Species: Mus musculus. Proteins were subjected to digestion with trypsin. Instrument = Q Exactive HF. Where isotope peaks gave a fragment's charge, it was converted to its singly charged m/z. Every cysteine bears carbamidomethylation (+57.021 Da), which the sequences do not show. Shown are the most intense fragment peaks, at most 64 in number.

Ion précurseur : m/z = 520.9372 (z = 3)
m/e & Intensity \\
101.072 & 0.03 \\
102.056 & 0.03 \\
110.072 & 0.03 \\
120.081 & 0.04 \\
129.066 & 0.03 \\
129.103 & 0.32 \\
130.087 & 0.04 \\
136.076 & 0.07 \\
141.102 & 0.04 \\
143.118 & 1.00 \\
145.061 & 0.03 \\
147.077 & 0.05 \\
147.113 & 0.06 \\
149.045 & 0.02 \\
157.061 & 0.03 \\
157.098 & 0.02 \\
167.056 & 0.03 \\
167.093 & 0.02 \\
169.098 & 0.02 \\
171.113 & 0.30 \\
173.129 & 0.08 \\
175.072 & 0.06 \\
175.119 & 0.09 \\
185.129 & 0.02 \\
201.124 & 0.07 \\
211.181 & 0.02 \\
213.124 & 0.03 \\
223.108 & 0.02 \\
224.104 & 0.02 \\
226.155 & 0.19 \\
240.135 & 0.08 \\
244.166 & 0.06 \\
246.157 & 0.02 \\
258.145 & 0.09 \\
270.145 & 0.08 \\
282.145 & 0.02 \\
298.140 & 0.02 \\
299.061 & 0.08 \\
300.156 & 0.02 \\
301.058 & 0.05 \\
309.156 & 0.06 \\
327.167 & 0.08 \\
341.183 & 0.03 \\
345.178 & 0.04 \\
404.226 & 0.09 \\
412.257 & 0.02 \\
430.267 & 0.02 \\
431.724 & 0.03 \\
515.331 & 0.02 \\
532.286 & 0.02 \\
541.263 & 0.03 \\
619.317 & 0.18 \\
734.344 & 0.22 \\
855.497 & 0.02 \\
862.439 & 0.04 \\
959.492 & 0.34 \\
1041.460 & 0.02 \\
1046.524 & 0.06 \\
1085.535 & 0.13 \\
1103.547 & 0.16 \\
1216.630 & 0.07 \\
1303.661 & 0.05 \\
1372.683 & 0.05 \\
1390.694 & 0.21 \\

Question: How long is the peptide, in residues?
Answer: Residues: 16.

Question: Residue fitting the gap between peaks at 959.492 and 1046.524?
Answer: The residue mass of serine (S) is 87.032, which matches the gap of 87.032.

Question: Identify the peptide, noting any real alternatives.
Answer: GLSSLGSPKDSQGTAR - 99%

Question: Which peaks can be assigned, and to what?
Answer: 175.119 (y1); 246.157 (y2); 404.226 (y4); 532.286 (y5); 619.317 (y6); 734.344 (y7); 862.439 (y8); 431.724 (y8 2+); 959.492 (y9); 1046.524 (y10); 1103.547 (y11); 1216.630 (y12); 1303.661 (y13); 1390.694 (y14); 171.113 (b2); 258.145 (b3); 345.178 (b4); 1085.535 (y11-H2O); 1372.683 (y14-H2O); 240.135 (b3-H2O); 327.167 (b4-H2O); 143.118 (a2); 145.061 (int. GS); 147.077 (int. SS-CO); 157.061 (int. SS-H2O); 173.129 (int. LS-CO); 175.072 (int. SS); 201.124 (int. LS); 226.155 (int. PK); 341.183 (int. PKD); 101.072 (imm(Q))